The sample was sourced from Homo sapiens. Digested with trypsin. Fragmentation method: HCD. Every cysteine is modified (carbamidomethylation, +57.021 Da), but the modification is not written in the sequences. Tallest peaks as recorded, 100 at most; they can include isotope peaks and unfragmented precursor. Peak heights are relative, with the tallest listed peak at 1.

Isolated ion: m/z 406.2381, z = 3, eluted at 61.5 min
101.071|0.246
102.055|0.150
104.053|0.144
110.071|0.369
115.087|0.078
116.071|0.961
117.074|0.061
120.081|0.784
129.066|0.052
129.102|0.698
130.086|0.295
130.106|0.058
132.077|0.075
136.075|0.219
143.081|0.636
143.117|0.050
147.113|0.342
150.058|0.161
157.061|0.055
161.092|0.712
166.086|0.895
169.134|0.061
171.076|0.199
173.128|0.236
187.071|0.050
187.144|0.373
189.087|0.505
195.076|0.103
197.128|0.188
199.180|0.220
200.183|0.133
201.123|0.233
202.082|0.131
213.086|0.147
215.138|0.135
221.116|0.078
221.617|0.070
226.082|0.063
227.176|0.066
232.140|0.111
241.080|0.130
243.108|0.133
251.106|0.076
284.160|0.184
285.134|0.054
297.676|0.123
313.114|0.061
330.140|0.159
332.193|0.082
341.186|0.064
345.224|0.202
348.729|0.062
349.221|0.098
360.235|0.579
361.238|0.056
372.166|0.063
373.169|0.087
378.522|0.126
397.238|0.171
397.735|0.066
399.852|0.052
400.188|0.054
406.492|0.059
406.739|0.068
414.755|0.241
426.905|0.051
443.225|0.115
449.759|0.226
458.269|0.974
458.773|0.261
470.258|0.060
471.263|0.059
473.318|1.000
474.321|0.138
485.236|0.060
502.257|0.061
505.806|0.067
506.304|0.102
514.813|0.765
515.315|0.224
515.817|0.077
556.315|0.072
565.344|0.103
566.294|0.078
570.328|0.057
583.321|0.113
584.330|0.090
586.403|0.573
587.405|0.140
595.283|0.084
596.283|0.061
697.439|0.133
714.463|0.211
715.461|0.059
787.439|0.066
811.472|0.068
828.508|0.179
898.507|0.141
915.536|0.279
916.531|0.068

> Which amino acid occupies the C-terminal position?
K (lysine).

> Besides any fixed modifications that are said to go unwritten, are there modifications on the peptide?
None.

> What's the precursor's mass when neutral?
Neutral mass: 1215.692 Da; formula: (m/z − 1.00728) × 3.

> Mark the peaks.
147.113,y1 +K
360.235,y3 +GR
473.318,y4 +L
586.403,y5 +L
714.463,y6 +Q
828.508,y7 +N
414.755,y7 2+
915.536,y8 +S
458.269,y8 2+
514.813,y9 2+ +L
189.087,b2 +ST
129.102,y1-H2O
130.086,y1-NH3
697.439,y6-NH3
349.221,y6-NH3 2+
811.472,y7-NH3
898.507,y8-NH3
449.759,y8-NH3 2+
505.806,y9-H2O 2+
506.304,y9-NH3 2+
171.076,b2-H2O
284.160,b3-H2O
485.236,b5-H2O
161.092,a2
173.128,int(LS-CO)
187.144,int(TL-CO)
197.128,int(TL-H2O)
199.180,int(LL-CO)
201.123,int(LS)
202.082,int(SN)
215.138,int(TL)
227.176,int(LL)
243.108,int(NQ)
330.140,int(SNQ)
443.225,int(LSNQ)
101.071,imm Q
130.106,y1-H2O isotope
361.238,y3 isotope
458.773,y8 2+ isotope
474.321,y4 isotope
515.315,y9 2+ isotope
515.817,y9 2+ 2nd isotope
587.405,y5 isotope
715.461,y6 isotope
916.531,y8 isotope

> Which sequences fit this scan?
STLSNQLLGRK - 99%

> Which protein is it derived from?
GTPase Era, mitochondrial (ERAL1, O75616), residues 127 to 137.